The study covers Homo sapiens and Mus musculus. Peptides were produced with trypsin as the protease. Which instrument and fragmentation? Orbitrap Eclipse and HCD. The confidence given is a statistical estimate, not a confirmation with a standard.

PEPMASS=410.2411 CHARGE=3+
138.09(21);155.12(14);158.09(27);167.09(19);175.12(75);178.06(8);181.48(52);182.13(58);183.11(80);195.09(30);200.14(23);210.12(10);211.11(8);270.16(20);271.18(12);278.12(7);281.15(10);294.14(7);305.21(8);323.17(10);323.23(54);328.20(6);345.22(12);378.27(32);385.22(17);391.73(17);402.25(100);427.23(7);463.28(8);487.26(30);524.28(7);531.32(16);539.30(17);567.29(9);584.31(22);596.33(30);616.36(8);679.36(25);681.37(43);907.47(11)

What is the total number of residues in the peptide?
Residue count: 9.

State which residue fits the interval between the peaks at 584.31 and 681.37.
The peaks are 97.06 apart, matching proline (P) with residue mass 97.05.

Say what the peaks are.
y1 175.12, y5 487.26, y6 584.31, y7 681.37, y1-NH3 158.09, y6-NH3 567.29, b2-NH3 531.32, internal PPAG 323.17, intact tag 305.21

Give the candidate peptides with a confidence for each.
[TMTpro]-SRPPPAGSR
Confidence: very strong, 99%

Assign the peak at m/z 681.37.
The identity of the m/z 681.37 peak is y7: the last 7 residues (PPPAGSR), charge 1+.